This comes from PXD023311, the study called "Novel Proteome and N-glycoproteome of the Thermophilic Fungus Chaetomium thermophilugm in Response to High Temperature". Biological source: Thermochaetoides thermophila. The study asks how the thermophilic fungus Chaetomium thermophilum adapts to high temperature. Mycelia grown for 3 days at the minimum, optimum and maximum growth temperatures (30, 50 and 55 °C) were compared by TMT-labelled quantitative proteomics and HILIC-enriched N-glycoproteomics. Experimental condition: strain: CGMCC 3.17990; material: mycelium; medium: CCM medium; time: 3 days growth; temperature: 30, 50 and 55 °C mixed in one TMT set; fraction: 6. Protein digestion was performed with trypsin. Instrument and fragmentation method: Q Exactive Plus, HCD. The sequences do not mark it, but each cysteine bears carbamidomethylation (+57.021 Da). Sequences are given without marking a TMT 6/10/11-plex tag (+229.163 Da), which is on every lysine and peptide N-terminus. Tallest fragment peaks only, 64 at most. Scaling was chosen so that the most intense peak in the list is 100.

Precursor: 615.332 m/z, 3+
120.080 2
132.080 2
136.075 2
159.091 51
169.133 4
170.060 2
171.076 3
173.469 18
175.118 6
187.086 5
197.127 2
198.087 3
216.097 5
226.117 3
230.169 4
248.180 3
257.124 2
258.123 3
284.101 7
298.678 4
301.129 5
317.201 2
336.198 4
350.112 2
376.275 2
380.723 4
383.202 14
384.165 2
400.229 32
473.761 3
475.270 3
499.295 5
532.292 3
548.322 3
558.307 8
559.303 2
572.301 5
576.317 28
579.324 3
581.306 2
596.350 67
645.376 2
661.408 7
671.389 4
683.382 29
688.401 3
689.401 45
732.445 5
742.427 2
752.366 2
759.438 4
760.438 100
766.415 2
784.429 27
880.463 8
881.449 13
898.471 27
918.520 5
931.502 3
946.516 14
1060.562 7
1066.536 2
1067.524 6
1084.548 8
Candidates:
  STGTLAWNTSPVPQR | very high
Modified residues: only the fixed ones | Elemental formula: C78[13C]4H131N22[15N]O25 | Backbone bonds with an ion: 12 of 14 | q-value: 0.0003 | Species: Chaetomium thermophilum
Fragment matches: 159.091 immonium W, 169.133 internal-PV-CO, 175.118 y1, 197.127 internal-PV, 198.087 internal-NT-H2O, 216.097 internal-NT, 226.117 internal-PQ, 230.169 intact tag, 258.123 internal-AW, 298.678 y5^2, 301.129 internal-WN, 317.201 b1, 383.202 y3-NH3, 400.229 y3, 475.270 b3, 499.295 y4, 548.322 a4, 558.307 b4-H2O, 576.317 b4, 579.324 y5-NH3, 596.350 y5, 661.408 a5, 671.389 b5-H2O, 683.382 y6, 689.401 b5, 732.445 a6, 742.427 b6-H2O, 760.438 b6, 766.415 y7-H2O, 784.429 y7, 880.463 y8-H2O, 881.449 y8-NH3, 898.471 y8, 918.520 a7, 946.516 b7, 1060.562 b8, 1066.536 y9-H2O, 1067.524 y9-NH3, 1084.548 y9